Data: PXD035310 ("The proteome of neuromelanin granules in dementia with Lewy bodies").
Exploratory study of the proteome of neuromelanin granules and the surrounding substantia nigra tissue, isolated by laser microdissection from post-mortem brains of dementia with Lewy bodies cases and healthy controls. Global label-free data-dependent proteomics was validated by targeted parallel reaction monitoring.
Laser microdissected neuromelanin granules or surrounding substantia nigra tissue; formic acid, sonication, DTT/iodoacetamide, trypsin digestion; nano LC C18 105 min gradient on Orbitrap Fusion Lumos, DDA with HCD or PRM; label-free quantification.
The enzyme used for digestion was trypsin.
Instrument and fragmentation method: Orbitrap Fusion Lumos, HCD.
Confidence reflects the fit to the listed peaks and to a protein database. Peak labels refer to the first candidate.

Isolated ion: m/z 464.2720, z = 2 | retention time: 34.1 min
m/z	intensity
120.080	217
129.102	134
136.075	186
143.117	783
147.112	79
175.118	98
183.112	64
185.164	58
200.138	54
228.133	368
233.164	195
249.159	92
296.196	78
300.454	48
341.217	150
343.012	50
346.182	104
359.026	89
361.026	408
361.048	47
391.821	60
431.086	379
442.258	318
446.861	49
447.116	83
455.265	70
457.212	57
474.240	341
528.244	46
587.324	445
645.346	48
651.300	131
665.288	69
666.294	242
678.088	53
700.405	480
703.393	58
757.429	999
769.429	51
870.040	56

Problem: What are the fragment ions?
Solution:
mz,ion
175.118,y1 +R
346.182,y3 +GN
474.240,y4 +Q
587.324,y5 +I
700.405,y6 +L
757.429,y7 +G
228.133,b2 +[Carbamidomethyl]-IG
341.217,b3 +L
457.212,y4-17
143.117,a1
200.138,a2
455.265,p-18(2+)

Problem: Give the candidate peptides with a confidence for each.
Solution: [Carbamidomethyl]-IGLIQGNR 0.85

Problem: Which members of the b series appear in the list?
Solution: b2 and b3.

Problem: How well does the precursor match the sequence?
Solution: The calculated value is m/z 464.2722, and the resulting error is -0.3 ppm.